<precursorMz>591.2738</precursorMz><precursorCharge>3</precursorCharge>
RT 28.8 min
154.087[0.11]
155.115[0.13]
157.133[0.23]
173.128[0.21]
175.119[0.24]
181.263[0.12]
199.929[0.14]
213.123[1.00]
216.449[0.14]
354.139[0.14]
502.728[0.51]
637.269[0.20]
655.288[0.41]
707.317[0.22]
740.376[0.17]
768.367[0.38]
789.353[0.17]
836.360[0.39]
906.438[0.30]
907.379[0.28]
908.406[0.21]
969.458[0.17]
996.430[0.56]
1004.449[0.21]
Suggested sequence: MIHDTGIPAEC[Carbamidomethyl]QSGQK [90%]
Modifications: carbamidomethylation on C11 | Molecular formula: C72H118N22O26S2 | Precursor error: -1.9 ppm | Intensity explained: 37% | Protein match: Bridge-like lipid transfer protein family member 1 (BLTP1, Q2LD37) | Residues: 616-631 | Species: Homo sapiens
Fragment matches: y9++ = 502.728 | b6 = 655.288 | y7 = 836.360 | b7 = 768.367 | y6 = 707.317 | y9 = 1004.449 | a7 = 740.376 | int. HDT = 354.139

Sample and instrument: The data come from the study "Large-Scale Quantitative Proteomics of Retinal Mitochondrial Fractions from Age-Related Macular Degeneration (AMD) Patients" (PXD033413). Organism: Homo sapiens. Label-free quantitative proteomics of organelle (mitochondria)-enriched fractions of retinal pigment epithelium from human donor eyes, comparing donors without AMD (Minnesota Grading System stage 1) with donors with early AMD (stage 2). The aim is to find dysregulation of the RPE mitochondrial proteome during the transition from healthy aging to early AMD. Experimental condition: material: retinal pigment epithelium, organelle-enriched fraction; clinical group: early AMD (Minnesota Grading System stage 2). Enzymatic digestion was performed using trypsin. Run on Orbitrap Fusion Lumos.